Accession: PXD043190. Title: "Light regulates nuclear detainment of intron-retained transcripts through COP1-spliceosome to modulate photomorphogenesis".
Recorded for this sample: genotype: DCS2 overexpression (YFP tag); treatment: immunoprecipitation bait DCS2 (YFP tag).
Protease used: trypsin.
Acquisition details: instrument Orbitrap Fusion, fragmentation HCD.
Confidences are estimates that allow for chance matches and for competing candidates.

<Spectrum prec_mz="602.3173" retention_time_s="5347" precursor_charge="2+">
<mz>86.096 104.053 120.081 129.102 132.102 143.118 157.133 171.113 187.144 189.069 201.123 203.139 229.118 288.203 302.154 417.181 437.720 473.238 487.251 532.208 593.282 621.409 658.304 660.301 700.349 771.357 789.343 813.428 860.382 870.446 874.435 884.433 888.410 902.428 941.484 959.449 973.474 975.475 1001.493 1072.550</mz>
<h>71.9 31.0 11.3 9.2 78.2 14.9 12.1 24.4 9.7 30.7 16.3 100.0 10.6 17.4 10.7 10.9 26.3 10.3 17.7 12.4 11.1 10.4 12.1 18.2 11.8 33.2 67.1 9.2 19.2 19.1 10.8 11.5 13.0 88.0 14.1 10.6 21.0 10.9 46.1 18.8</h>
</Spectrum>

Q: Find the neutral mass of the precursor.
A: (m/z − 1.00728) × 2 = 1202.620 Da.

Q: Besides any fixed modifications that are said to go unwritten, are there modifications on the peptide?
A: No, nothing to report.

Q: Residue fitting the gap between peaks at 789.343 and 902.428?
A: The distance between the peaks is 113.085, which fits the residue mass of leucine or isoleucine (L/I), 113.084.

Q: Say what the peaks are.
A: [(132.102, "y1 +L"), (203.139, "y2 +A"), (189.069, "b2 +MG"), (302.154, "b3 +L"), (417.181, "b4 +D"), (532.208, "b5 +D"), (660.301, "b6 +K"), (789.343, "b7 +E"), (902.428, "b8 +I"), (1001.493, "b9 +V"), (874.435, "a8"), (143.118, "int GL-CO"), (171.113, "int GL"), (201.123, "int LD-CO"), (229.118, "int LD"), (86.096, "imm L/I"), (104.053, "imm M")]

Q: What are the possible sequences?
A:
  MGLDDKEIVAL [high]

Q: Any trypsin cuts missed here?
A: 1, C-terminal to K6.

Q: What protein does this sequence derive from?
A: L-ascorbate peroxidase T, chloroplastic (APXT, Q42593), residues 227 to 237 (other genes whose proteins hold it: 6).

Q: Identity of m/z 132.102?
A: You are looking at y1 at m/z 132.102, which corresponds to the last residue (L), charge 1+.

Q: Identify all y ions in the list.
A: y1 and y2.